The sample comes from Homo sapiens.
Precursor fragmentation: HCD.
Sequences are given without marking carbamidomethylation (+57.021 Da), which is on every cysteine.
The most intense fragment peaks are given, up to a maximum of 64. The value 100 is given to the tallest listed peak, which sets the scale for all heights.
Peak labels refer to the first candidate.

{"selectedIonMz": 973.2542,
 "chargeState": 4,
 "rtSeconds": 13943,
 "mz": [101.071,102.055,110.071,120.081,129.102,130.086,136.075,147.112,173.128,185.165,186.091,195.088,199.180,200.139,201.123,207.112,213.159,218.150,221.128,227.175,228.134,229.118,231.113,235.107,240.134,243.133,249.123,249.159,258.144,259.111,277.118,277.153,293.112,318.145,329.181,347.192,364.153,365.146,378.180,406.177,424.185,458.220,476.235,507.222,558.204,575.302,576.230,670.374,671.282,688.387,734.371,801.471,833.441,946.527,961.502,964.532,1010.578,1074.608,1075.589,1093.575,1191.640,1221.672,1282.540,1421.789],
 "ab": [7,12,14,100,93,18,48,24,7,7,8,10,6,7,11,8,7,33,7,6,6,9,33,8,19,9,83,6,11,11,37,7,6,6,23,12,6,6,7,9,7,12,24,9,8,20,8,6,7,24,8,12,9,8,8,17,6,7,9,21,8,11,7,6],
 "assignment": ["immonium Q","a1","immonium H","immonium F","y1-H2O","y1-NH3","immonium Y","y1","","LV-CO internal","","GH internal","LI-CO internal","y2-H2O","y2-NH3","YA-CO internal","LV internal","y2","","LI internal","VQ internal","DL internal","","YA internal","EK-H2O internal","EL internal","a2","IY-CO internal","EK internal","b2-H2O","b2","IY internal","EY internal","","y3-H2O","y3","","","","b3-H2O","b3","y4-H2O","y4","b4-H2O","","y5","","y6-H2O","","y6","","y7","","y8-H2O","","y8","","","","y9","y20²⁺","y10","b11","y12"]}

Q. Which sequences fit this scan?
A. EFFTSIGHM(+15.99)TDLIYAEKELVQSLKEYILVEEAK
Probability correct: 0.99